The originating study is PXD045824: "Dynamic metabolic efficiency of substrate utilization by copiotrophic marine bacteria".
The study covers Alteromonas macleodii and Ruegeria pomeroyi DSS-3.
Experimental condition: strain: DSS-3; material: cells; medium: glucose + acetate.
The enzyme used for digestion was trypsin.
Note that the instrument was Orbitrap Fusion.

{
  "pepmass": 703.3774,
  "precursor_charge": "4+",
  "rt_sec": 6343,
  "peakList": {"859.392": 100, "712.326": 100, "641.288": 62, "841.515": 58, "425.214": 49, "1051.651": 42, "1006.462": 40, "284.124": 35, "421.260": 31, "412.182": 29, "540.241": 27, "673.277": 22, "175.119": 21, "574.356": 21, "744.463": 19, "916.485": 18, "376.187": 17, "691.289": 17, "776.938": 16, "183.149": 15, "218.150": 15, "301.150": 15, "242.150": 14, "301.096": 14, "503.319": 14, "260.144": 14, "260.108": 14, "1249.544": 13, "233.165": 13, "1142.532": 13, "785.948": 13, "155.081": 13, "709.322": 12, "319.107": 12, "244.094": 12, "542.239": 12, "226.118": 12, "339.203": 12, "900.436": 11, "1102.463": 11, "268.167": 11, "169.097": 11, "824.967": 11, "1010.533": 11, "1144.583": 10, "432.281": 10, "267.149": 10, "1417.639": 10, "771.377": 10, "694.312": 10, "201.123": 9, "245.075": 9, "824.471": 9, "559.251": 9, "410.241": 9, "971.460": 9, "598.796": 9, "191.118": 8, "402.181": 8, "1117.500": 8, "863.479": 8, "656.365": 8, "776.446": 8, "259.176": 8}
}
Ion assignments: {"841.52": "y9", "1051.65": "y11", "421.26": "y9(2+)", "574.36": "y6", "744.46": "y8", "776.94": "y15-17(2+)", "218.15": "y2", "301.15": "int. DKG", "503.32": "y5", "1142.53": "b11", "339.20": "b3-18", "900.44": "b8", "268.17": "int. IPG", "432.28": "y4", "201.12": "a2", "410.24": "int. PGLAA", "971.46": "b9", "656.37": "b6", "776.45": "y15-18(2+)"}
Best hit: IDKGLEDEANGVQMMKPIPGLAATLAK (very high)
Elemental formula: C122H208N32O39S2 | Calculated monoisotopic mass: 2809.4718 Da | Intensity explained: 27% | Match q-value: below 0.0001 | Protein's organism: Ruegeria pomeroyi
Probably co-isolated: GALC[+57.0215]GTMPADQFFATDSYR [z=3] - y1 175.12, b3 242.15, b4 402.18, y3 425.21, y4 540.24, y5 641.29, b7 691.29, y6 712.33, y7 859.39, y8 1006.46, b11 1102.46, y10 1249.54, y12 1417.64